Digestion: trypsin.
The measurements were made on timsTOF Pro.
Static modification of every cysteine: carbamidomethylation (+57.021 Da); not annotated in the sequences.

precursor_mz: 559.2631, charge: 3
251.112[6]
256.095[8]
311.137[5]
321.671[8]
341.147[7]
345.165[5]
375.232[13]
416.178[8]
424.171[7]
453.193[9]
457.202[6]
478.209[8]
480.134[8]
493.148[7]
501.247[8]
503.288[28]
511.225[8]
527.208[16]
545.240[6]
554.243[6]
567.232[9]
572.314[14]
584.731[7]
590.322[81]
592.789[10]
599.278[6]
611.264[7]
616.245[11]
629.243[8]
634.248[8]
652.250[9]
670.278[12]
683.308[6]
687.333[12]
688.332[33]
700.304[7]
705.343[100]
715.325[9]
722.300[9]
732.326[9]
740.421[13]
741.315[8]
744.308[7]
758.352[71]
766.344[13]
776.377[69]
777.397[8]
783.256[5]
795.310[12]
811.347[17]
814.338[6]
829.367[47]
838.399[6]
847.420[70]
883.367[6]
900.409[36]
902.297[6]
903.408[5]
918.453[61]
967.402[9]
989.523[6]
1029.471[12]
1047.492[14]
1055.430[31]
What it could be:
- GGVNEATEAAADSQSIR (99%)
Chemical formula: C66H110N22O29; Calculated mass: 1674.7809 Da; Mass error: -8.0 ppm
Annotation:
311.137: b4-17
375.232: y3
457.202: b5
503.288: y4
572.314: y5-18
590.322: y5
611.264: b7-18
687.333: y6-18
688.332: y6-17
705.343: y6
741.315: b8-17
776.377: y7
811.347: b9-18
829.367: b9
847.420: y8
883.367: b10-17
900.409: b10
918.453: y9
1029.471: y10-18
1047.492: y10